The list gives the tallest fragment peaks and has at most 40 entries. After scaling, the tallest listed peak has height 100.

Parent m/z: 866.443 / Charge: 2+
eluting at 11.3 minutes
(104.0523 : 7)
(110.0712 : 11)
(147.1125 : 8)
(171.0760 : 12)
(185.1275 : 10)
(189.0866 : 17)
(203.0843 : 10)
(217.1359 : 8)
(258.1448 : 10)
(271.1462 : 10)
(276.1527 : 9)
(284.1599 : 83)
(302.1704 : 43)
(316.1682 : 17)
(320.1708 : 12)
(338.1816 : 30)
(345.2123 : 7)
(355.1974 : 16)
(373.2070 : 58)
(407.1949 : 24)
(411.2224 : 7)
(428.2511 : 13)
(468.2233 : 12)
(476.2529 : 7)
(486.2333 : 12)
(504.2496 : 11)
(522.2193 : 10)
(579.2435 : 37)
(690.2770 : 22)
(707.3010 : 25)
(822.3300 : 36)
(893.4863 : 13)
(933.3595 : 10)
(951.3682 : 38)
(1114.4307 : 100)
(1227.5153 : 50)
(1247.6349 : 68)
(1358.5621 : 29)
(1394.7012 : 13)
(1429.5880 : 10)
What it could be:
1) ISHFPAADLGFSVSQR [60%]
Measured neutral mass: 1730.871 Da
Labelled peaks: 110.0712 -> Imm-H, 320.1708 -> b3-H2O+, 338.1816 -> b3+, 893.4863 -> y8+, 1247.6349 -> y12+, 1394.7012 -> y13+

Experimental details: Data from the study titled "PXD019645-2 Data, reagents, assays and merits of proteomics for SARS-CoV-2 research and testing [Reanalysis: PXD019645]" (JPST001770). Digestion enzyme: trypsin. The experiment used Orbitrap Fusion Lumos as its mass spectrometer.